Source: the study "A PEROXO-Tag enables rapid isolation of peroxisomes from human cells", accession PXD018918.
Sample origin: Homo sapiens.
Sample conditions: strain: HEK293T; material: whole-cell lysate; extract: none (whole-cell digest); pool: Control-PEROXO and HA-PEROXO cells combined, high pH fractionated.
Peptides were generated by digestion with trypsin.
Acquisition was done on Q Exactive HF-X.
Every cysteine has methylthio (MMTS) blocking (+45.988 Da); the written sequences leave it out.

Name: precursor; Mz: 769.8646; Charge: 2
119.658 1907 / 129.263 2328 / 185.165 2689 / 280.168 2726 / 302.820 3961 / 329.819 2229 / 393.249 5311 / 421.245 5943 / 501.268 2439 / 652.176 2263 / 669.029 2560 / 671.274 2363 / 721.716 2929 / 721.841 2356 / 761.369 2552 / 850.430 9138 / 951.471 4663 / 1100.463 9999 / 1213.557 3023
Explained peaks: 850.430 y8; 951.471 y9 +T; 1100.463 y10 +C; 1213.557 y11 +I; 421.245 b4-18
First choice: EPVICTPVSSGFEK
ID confidence: 0.90
Chemical formula: C67H107N15O22S2 | Calculated mass: 1537.7157 Da | Precursor error: -0.7 ppm | Explained intensity: 46% | Bonds covered: 4 of 13 | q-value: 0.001 | Protein match: Gem-associated protein 5 (GEMIN5, Q8TEQ6) | Observed mass: 1537.715 Da | Stretches of unproven order: E1-V3, P7-K14